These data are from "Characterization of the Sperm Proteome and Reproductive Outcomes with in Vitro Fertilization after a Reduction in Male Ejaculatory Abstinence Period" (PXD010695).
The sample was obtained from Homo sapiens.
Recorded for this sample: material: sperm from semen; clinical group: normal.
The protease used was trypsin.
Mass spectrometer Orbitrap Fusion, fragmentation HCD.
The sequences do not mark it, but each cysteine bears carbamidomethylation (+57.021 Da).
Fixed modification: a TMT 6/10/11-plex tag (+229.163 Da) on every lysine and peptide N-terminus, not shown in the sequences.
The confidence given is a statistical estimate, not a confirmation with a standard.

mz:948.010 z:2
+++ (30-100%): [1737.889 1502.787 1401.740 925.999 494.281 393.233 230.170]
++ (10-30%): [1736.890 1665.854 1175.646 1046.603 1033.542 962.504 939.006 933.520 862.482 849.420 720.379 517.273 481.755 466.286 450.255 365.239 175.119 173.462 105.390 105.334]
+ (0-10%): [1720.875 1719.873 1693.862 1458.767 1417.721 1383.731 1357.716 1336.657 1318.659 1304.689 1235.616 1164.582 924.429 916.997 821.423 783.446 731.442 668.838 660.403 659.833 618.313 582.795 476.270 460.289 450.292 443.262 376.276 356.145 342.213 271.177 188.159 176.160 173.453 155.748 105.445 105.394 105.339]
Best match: YTPEEIAMATVTALR
Probability: 0.99
Also possible: none in contention
Molecular formula: C81[13C]4H140N19[15N]O26S
Share of listed intensity explained: 66%
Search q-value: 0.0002
Precursor neutral mass: 1894.005 Da
Explained peaks:
175.119	y1+
230.170	cleaved tag
271.177	y2-NH3+
342.213	y3-NH3+
356.145	PEE internal
365.239	a1+
393.233	b1+
443.262	y4-NH3+
460.289	y4+
466.286	a2+
476.270	b2-H2O+
494.281	b2+
660.403	y6+
720.379	b4+
731.442	y7+
821.423	a5+
849.420	b5+
862.482	y8+
933.520	y9+
939.006	precursor-H2O++
962.504	b6+
1033.542	b7+
1046.603	y10+
1164.582	b8+
1175.646	y11+
1235.616	b9+
1304.689	y12+
1318.659	b10-H2O+
1336.657	b10+
1383.731	y13-H2O+
1401.740	y13+
1417.721	b11-H2O+
1502.787	y14+